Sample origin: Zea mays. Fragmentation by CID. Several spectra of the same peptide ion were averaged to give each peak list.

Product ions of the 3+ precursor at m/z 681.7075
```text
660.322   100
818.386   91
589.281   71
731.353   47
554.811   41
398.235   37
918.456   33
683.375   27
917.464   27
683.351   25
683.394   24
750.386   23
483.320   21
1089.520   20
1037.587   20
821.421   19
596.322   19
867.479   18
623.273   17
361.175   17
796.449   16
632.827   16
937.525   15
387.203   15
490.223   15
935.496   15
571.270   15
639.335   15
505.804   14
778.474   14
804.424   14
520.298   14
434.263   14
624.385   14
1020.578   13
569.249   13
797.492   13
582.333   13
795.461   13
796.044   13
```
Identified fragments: 361.175 y3, 490.223 y4, 589.281 y5, 660.322 y6, 731.353 y7, 818.386 y8, 917.464 y9, 1089.520 y11, 398.235 b5, 624.385 b7, 796.449 b9, 867.479 b10, 571.270 y5-H2O, 778.474 b9-H2O, 1037.587 b12-H2O
Leading candidate: IGGGLLLATASTAVSAAVEGER, probability 90%
Molecular formula: C87H151N25O31 | Theoretical neutral mass: 2042.1008 Da | Order taken from the database: I1-L5, A8-T9, T12-A13, G20-R22